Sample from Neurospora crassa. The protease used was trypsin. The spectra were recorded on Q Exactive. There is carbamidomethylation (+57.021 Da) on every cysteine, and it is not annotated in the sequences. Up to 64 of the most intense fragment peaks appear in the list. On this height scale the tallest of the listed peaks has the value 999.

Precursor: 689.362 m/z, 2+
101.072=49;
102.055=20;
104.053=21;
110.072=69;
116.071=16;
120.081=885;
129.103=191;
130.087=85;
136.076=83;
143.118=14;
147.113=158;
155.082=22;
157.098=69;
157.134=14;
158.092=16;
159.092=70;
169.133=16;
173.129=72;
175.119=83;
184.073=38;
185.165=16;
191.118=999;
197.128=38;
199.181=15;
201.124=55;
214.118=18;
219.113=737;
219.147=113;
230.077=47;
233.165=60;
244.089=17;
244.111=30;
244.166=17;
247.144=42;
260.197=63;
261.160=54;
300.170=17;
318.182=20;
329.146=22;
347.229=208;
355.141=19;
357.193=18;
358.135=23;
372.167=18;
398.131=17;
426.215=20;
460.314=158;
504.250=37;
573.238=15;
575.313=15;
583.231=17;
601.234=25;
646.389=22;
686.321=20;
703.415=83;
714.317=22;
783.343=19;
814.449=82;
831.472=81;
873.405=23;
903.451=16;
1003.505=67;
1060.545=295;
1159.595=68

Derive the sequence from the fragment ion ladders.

The precursor at m/z 689.362 with charge 2+ has a neutral mass of 1376.709 Da.

y-ion ladder, read starting at the C-terminus, from H2O plus a proton (19.018):
y1 147.113: +128.095 = K
y2 260.197: +113.084 = L/I
y3 347.229: +87.032 = S
y4 460.314: +113.085 = L/I
y5 646.389: +186.075 = W
y6 703.415: +57.026 = G
y7 831.472: +128.057 = Q
y ion 1060.545: +229.073 = a mass that would fit D + N
From the last y ion up to MH+: 317.17 = a gap (residues unknown)

b series from the N-terminal end, starting value H+ (1.007):
b2 219.113: +218.106 = a mass that would fit A + F
b3 318.182: +99.069 = V

From these steps alone: [218.106 Da]V[229.073 Da]QGWLSLK. L stands for leucine or isoleucine, which have the same mass.

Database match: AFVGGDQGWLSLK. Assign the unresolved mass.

218.106 = AF (calculated 218.106)
229.073 = GGD (calculated 229.070)
Whole peptide: calculated 1376.709 Da, measured 1376.709.

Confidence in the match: high
Peak assignments: a2+ = 191.118, imm F = 120.081, b2+ = 219.113, y10+ = 1060.545, y3+ = 347.229, y1-H2O+ = 129.103, y4+ = 460.314, y1+ = 147.113, y1-NH3+ = 130.087, y6+ = 703.415, y7-NH3+ = 814.449, y7+ = 831.472, internal LS-CO = 173.129, imm W = 159.092, internal VG = 157.098, y2+ = 260.197, internal LS = 201.124, imm Q = 101.072, internal GGD = 230.077, internal FV = 247.144, internal GGDQ = 358.135, b8-H2O+ = 714.317, y5+ = 646.389, internal VGGD = 329.146, b3+ = 318.182, internal VGG = 214.118, internal QGW = 372.167, b4-H2O+ = 357.193, b3-H2O+ = 300.170